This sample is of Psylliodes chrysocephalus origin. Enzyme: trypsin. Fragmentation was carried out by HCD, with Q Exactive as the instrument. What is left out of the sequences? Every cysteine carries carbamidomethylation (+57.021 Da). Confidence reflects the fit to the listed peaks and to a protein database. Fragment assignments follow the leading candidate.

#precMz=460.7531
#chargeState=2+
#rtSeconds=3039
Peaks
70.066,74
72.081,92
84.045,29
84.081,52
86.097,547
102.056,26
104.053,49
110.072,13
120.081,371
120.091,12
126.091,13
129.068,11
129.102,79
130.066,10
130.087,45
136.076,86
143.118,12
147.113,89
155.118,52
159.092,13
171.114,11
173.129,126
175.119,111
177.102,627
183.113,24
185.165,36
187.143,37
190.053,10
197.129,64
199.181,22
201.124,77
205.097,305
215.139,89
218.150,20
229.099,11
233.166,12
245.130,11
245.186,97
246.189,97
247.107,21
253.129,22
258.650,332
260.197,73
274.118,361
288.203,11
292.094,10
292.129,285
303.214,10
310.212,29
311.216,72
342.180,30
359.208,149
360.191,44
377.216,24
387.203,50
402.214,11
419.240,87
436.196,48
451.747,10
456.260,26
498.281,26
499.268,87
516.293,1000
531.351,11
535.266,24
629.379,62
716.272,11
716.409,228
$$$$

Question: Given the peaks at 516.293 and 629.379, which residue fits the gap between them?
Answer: The gap is 113.086, which matches leucine or isoleucine (L/I), residue mass 113.084.

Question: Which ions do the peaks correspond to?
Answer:
70.066,P immonium
86.097,L/I immonium
120.081,F immonium
173.129,int. SL-CO
175.119,y1
177.102,a2
183.113,int. SL-H2O
201.124,int. SL
205.097,b2
245.130,int. PF
258.650,y4 2+
274.118,b3-H2O
292.129,b3
342.180,int. PPF
387.203,b4-H2O
402.214,y3-NH3
419.240,y3
451.747,prec-H2O 2+
498.281,y4-H2O
499.268,y4-NH3
516.293,y4
629.379,y5
716.409,y6

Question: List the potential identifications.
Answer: GFSLPPFR
Certainty: 99%

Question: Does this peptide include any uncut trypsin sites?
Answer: None present.

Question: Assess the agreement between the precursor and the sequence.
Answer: Taking 460.7531 as the calculated m/z, the error equals +0.1 ppm.